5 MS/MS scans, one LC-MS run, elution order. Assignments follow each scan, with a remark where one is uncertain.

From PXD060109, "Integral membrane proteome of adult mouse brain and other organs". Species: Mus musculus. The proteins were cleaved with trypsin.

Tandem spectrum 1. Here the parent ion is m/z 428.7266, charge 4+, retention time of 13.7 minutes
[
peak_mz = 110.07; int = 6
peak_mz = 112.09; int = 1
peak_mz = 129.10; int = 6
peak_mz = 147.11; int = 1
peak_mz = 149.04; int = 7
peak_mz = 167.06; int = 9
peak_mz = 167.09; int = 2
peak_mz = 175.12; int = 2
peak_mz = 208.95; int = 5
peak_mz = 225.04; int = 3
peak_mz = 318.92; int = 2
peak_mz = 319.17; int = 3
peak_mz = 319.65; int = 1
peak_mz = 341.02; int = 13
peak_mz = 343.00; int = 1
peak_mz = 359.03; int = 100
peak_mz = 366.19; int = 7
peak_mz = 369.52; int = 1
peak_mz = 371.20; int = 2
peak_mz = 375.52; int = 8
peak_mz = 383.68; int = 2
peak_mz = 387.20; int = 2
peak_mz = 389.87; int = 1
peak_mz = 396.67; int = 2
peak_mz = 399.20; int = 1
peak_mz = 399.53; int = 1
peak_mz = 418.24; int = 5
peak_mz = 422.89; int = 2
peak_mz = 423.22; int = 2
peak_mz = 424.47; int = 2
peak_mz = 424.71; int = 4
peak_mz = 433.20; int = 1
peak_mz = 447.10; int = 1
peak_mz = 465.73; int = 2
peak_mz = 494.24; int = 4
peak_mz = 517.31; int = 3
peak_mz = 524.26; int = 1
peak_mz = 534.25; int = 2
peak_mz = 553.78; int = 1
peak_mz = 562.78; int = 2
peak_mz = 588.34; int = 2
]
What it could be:
- RRVEHHDH(cam)AVVSGR: 10%
- RRVEHH(cam)DHAVVSGR: 10%
- RRVEH(cam)HDHAVVSGR: 10%
The peaks do not settle the modification site.
Measured neutral mass: 1710.877 Da
Assignments, taking the likeliest candidate: 375.52 = b8+++; 110.07 = imm(H); 418.24 = y4; 319.17 = y3; 517.31 = y5; 588.34 = y6; 175.12 = y1; 562.78 = b8++; 465.73 = b7++; 424.47 = p-NH3++++; 399.53 = b9+++ 13C; 399.20 = b9+++; 112.09 = imm(R-NH3); 553.78 = b8-H2O++

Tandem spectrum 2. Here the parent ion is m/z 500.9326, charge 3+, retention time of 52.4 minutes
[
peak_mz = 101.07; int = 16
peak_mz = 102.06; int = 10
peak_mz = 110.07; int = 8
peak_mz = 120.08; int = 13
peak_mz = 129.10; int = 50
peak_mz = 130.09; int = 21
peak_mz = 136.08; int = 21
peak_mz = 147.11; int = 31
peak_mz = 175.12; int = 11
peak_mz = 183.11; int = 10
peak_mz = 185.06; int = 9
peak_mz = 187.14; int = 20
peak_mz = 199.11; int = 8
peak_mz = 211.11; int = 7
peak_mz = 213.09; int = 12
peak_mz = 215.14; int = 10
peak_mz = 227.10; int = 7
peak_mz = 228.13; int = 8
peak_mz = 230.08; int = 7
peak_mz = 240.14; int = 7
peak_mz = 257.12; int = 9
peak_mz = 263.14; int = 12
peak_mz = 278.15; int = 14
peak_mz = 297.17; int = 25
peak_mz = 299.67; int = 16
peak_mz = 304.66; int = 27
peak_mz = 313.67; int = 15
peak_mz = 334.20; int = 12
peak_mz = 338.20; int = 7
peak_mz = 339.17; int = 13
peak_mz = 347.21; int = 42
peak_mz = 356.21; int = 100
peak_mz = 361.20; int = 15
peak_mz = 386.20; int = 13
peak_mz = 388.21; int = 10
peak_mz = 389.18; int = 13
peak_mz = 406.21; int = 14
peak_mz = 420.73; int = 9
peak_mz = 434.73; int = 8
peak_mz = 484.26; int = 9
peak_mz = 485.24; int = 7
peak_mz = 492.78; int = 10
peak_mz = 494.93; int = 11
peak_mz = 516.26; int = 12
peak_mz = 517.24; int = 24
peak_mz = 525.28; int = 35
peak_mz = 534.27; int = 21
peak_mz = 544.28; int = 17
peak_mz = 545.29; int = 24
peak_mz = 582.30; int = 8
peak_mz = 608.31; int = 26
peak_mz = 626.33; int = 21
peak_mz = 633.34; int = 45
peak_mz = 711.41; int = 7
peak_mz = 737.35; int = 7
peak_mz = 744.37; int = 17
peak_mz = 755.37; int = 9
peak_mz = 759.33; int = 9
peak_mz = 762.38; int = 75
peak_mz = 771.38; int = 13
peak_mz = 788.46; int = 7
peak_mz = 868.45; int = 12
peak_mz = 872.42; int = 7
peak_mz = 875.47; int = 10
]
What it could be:
- (fo)-RKPDTIEVQQMK: 65%
- RK(fo)PDTIEVQQMK: 20%
The peaks do not settle the modification site.
Measured neutral mass: 1499.776 Da
Assignments, taking the likeliest candidate: 762.38 = y6; 129.10 = y1-H2O; 633.34 = y5; 525.28 = b4; 147.11 = y1; 304.66 = b5-H2O++; 608.31 = b5-H2O; 517.24 = y4-NH3; 130.09 = y1-NH3; 626.33 = b5; 534.27 = y4; 187.14 = internal TI-CO; 744.37 = y6-H2O; 101.07 = imm(Q); 361.20 = b6-H2O++; 313.67 = b5++; 278.15 = y2; 406.21 = y3; 389.18 = y3-NH3; 213.09 = internal PD; 263.14 = b4++; 516.26 = y4-H2O; 868.45 = b7; 494.93 = p-H2O+++; 875.47 = y7; 102.06 = imm(E); 215.14 = internal TI; 257.12 = internal QQ; 484.26 = b8++; 434.73 = b7++; 228.13 = internal VQ; 485.24 = internal EVQQ

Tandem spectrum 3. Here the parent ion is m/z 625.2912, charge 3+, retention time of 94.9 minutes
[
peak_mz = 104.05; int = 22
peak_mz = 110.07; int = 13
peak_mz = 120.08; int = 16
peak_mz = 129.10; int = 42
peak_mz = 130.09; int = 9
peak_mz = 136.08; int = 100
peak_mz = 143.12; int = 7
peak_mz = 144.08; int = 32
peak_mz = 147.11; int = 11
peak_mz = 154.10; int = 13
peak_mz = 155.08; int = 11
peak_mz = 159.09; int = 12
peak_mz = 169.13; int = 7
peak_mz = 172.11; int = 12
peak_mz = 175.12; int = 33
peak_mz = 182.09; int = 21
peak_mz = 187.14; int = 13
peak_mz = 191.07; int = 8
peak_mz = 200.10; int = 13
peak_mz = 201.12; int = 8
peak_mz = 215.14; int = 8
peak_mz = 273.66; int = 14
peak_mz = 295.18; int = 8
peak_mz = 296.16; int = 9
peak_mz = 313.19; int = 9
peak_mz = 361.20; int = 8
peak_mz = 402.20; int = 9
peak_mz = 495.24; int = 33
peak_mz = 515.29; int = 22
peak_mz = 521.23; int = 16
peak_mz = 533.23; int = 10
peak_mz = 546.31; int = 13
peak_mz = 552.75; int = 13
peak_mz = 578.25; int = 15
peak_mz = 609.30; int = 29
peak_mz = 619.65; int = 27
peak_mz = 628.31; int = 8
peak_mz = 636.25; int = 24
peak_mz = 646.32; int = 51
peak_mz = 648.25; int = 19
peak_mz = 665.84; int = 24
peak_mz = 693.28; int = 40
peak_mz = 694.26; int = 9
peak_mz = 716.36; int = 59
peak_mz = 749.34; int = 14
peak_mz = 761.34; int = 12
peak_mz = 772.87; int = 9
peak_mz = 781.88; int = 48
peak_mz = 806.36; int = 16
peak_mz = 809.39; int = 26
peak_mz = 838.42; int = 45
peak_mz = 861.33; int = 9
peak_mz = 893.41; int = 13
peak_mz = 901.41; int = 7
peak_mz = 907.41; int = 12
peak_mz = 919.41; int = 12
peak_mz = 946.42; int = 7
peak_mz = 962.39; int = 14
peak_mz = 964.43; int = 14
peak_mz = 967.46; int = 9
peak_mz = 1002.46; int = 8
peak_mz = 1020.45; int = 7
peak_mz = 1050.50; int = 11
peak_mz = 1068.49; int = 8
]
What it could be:
- KGTDIMYTGTLD(cam)C(cam)WR: 75%
Measured neutral mass: 1872.852 Da
Assignments: 136.08 = imm(Y); 646.32 = b6; 693.28 = y4; 175.12 = y1; 809.39 = b7; 515.29 = b5; 104.05 = imm(M); 806.36 = y5; 521.23 = y3; 964.43 = y7; 893.41 = b8-NH3; 907.41 = y6; 159.09 = imm(W); 1050.50 = b10-H2O; 402.20 = b4; 967.46 = b9; 628.31 = b6-H2O; 361.20 = y2; 1068.49 = b10; 946.42 = y7-H2O

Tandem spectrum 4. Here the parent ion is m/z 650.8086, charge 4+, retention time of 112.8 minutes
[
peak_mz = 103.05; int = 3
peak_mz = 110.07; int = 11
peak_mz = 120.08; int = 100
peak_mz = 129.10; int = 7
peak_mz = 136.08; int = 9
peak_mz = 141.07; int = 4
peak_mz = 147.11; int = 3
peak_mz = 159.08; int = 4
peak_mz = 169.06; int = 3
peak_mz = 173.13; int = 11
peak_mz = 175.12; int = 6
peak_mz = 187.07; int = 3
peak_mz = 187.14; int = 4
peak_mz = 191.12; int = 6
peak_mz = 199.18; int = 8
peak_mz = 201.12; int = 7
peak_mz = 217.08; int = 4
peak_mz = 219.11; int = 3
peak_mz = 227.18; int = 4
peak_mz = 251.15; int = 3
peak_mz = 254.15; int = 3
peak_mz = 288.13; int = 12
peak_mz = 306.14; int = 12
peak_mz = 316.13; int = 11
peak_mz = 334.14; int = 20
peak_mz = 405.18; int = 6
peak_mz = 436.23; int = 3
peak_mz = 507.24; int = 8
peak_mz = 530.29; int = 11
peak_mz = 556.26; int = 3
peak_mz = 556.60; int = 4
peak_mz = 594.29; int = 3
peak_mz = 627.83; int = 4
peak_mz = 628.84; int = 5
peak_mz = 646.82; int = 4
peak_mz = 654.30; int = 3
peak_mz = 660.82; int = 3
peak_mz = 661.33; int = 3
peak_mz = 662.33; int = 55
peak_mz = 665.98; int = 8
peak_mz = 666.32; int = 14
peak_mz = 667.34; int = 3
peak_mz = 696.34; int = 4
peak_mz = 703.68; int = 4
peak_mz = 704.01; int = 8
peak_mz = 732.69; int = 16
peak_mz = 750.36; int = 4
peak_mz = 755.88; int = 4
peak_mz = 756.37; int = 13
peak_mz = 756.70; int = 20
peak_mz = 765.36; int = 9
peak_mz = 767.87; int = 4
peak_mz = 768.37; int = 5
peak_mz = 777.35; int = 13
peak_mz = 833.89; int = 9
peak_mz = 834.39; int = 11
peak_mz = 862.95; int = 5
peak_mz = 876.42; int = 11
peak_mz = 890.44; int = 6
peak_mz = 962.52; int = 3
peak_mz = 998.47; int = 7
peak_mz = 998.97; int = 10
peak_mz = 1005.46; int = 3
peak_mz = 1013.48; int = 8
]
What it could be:
- (fo)-GTFASLSELHC(cam)DKLHVDPENFR: 75%
Measured neutral mass: 2599.205 Da
Assignments: 120.08 = imm(F); 662.33 = y5; 334.14 = b3; 756.70 = y19+++ 13C; 732.69 = y18+++; 666.32 = y16+++ 13C; 777.35 = y6; 756.37 = y19+++; 306.14 = a3; 173.13 = internal SL-CO; 110.07 = imm(H); 834.39 = y13++ 13C; 876.42 = y7; 316.13 = b3-H2O; 998.97 = y16++ 13C; 765.36 = y12++; 833.89 = y13++; 704.01 = y17+++ 13C; 665.98 = y16+++; 1013.48 = y8; 507.24 = y8++; 998.47 = y16++; 201.12 = internal SL; 890.44 = y14++; 175.12 = y1; 405.18 = b4; 191.12 = internal FA-CO; 159.08 = a2; 627.83 = y10++; 556.60 = y13+++ 13C; 703.68 = y17+++; 217.08 = internal SE; 187.07 = b2; 169.06 = b2-H2O; 251.15 = internal LH; 436.23 = y3; 556.26 = y13+++; 219.11 = internal FA

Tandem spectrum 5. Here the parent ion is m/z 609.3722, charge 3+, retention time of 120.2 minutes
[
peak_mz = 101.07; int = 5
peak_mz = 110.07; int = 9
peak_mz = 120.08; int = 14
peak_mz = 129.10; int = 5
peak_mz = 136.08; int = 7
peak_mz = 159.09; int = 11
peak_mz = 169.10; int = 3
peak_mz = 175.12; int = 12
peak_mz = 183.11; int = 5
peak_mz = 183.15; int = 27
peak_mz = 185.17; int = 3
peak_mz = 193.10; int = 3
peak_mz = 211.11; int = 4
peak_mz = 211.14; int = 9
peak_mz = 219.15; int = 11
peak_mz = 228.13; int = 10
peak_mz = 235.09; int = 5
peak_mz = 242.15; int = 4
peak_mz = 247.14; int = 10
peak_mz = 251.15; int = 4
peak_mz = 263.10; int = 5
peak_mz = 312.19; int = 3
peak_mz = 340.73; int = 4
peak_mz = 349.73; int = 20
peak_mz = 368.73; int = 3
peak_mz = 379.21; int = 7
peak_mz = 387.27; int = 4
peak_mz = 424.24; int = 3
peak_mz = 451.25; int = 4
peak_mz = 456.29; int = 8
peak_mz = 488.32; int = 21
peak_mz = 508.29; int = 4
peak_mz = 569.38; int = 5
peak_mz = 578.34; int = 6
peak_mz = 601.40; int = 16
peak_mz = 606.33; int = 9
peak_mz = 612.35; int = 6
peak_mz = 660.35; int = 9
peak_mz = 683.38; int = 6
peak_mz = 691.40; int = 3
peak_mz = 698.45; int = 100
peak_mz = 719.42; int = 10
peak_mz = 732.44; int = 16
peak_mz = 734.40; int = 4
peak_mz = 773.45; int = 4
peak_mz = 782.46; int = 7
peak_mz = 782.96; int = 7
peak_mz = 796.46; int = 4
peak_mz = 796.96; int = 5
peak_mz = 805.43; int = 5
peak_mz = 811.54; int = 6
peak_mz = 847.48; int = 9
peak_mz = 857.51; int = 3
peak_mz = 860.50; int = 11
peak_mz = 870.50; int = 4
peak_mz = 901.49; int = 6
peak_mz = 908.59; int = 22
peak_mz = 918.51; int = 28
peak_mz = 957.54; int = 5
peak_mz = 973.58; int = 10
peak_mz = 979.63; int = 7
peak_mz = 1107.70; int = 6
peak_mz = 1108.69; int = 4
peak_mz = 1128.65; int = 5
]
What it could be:
- LNLQHIQAPLPLTLVR: 99%
Modified residues: none | Explained intensity: 65% | Measured neutral mass: 1825.095 Da
Assignments: 698.45 = y6; 918.51 = b8; 183.15 = internal PL-CO; 908.59 = y8; 488.32 = y4; 349.73 = y6++; 601.40 = y5; 175.12 = y1; 719.42 = b6; 228.13 = b2; 847.48 = b7; 211.14 = internal PL; 606.33 = b5; 110.07 = imm(H); 379.21 = internal LQH; 979.63 = y9; 1107.70 = y10; 578.34 = a5; 811.54 = y7; 901.49 = b8-NH3; 1128.65 = b10; 101.07 = imm(Q); 340.73 = y6-H2O++; 387.27 = y3; 251.15 = internal HI; 211.11 = b2-NH3; 242.15 = internal LQ; 508.29 = b9++; 451.25 = b8-NH3++; 312.19 = internal PLT; 169.10 = internal AP; 424.24 = b7++